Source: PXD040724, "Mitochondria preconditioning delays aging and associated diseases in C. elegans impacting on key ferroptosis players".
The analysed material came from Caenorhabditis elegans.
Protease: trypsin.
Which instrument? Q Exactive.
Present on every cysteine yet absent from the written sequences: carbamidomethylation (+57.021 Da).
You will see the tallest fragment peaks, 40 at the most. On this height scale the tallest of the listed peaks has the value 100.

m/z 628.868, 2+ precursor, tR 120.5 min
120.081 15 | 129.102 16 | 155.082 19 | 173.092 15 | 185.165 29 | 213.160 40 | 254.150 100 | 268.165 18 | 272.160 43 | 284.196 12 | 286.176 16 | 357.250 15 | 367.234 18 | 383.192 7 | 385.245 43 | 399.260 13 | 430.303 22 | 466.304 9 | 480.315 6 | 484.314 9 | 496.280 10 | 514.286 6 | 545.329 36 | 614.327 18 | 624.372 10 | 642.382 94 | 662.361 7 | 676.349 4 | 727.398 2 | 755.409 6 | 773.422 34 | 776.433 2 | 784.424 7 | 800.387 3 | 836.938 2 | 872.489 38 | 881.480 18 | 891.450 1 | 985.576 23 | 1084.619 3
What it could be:
1. LVTAVACAKVPK [likely, 80%]
2. something else [long shot, 20%]
Ion assignments: y1-H2O+ = 129.102; a2+ = 185.165; b2+ = 213.160; internal VTA-H2O = 254.150; internal VTA = 272.160; a4+ = 357.250; b4-H2O+ = 367.234; b4+ = 385.245; b5-H2O+ = 466.304; b5+ = 484.314; y10-NH3++ = 514.286; y7+ = 773.422; y8+ = 872.489